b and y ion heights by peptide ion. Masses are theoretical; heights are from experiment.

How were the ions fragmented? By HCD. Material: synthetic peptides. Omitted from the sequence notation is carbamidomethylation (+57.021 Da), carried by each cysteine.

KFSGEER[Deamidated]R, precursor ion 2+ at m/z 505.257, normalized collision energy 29
175.119 29 y1
276.171 22 b2
332.204 18 y2
363.203 3 b3
461.247 15 y3
647.311 15 y5
678.309 11 b6
734.343 100 y6
881.411 90 y7

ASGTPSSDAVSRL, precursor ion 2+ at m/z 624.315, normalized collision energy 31
159.076 12 b2
216.098 2 b3
288.203 1 y2
317.146 21 b4
375.235 6 y3
466.246 66 y9^2
474.303 3 y4
516.770 6 y10^2
545.341 7 y5
558.768 1 b12^2
660.367 5 y6
747.400 10 y7
834.432 13 y8
931.484 100 y9
1089.553 5 y11

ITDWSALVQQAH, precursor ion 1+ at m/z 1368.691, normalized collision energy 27
156.077 12 y1
227.114 9 y2
355.172 20 y3
483.231 100 y4
582.299 85 y5
603.277 7 b5
674.314 59 b6
695.383 43 y6
766.421 29 y7
787.398 59 b7
853.453 27 y8
886.467 62 b8
1014.525 33 b9
1039.532 54 y9
1142.584 40 b10
1154.559 14 y10
1213.621 72 b11

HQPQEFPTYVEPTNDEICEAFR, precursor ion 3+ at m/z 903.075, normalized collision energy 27
175.119 6 y1
266.125 13 b2
322.187 6 y2
384.177 2 b6^2
393.224 7 y3
432.704 2 b7^2
483.227 5 b8^2
491.236 5 b4
522.267 5 y4
564.759 7 b9^2
614.293 8 b10^2
620.279 13 b5
676.301 78 y11^2
678.815 4 b11^2
682.298 25 y5
740.822 1 y12^2
767.347 47 b6
795.382 16 y6
864.400 1 b7
924.424 19 y7
965.448 21 b8
970.938 2 y16^2
1039.451 12 y8
1128.511 31 b9
1153.494 17 y9
1227.579 16 b10
1254.542 12 y10
1351.595 100 y11
1356.622 41 b11
1480.637 20 y12
1579.706 6 y13

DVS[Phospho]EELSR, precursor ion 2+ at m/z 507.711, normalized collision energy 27
175.119 29 y1
215.103 53 b2
262.151 32 y2
375.235 37 y3
382.101 6 b3
504.278 60 y4
633.320 40 y5
800.319 100 y6

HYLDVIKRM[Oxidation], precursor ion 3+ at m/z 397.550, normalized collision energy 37
166.053 10 y1
225.628 1 y3^2
282.170 6 y4^2
301.130 92 b2
322.154 11 y2
331.705 4 y5^2
389.218 3 y6^2
414.214 21 b3
445.760 2 y7^2
450.249 61 y3
529.241 100 b4
563.333 23 y4
628.309 17 b5
662.402 3 y5
741.393 3 b6
777.429 7 y6
890.513 1 y7

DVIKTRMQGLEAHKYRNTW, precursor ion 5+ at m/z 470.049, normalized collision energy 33
205.097 95 y1
215.103 92 b2
306.145 12 y2
328.187 5 b3
343.855 10 b9^3
357.219 15 b6^2
359.186 8 y8^3
434.227 31 y6^2
486.768 8 b8^2
502.757 81 y7^2
515.279 63 b9^2
538.275 54 y8^2
571.821 8 b10^2
590.982 12 b15^3
602.797 61 y9^2
630.985 100 y15^3
636.342 17 b11^2
673.683 66 y16^3
739.352 42 y5
867.447 41 y6

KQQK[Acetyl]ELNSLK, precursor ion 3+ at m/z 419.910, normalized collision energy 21
147.113 15 y1
231.140 1 y4^2
257.161 9 b2
260.197 6 y2
278.166 31 b4^2
287.682 13 y5^2
342.687 32 b5^2
347.229 21 y3
385.219 29 b3
399.229 6 b6^2
437.256 32 y7^2
461.272 99 y4
499.767 7 b8^2
501.285 9 y8^2
555.325 36 b4
574.356 100 y5
684.367 56 b5
703.398 61 y6
797.452 4 b6